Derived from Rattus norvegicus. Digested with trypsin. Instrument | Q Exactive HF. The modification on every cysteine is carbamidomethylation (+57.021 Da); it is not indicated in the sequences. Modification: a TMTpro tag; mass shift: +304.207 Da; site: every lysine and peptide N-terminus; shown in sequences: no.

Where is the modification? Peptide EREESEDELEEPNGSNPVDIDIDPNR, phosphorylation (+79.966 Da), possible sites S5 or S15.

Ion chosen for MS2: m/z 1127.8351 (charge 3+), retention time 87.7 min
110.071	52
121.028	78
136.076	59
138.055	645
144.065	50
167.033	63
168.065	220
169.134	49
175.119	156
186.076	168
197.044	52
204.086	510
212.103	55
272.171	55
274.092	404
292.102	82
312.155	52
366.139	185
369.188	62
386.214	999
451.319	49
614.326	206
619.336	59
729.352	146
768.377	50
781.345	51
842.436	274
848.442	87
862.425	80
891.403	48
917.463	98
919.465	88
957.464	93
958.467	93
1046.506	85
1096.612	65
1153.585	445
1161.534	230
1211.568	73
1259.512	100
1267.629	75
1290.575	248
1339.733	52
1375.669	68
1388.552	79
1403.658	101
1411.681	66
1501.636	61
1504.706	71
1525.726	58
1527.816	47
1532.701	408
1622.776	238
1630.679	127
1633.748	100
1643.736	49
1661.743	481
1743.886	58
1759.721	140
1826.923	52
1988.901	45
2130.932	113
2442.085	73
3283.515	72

y15 at 1622.776, b10 at 1630.679 and b11 at 1759.721 can be explained by S5 but not by S15. Site: S5. Peptide: EREES(+79.97)EDELEEPNGSNPVDIDIDPNR.

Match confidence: 0.99
Identified fragments: [(175.119, "y1"), (386.214, "y3"), (614.326, "y5"), (729.352, "y6"), (842.436, "y7"), (957.464, "y8"), (1153.585, "y10"), (1267.629, "y11"), (1411.681, "y13"), (1525.726, "y14"), (1622.776, "y15"), (848.442, "b4"), (1259.512, "b7"), (1388.552, "b8"), (1501.636, "b9"), (1630.679, "b10"), (1759.721, "b11"), (369.188, "y3-NH3"), (917.463, "b5-H3PO4"), (1046.506, "b6-H3PO4"), (1161.534, "b7-H3PO4"), (1290.575, "b8-H3PO4"), (1403.658, "b9-H3PO4"), (1532.701, "b10-H3PO4"), (1661.743, "b11-H3PO4"), (2130.932, "b16-H3PO4"), (2442.085, "b19-H3PO4"), (212.103, "internal PN"), (312.155, "internal PVD"), (958.467, "y8 isotope")]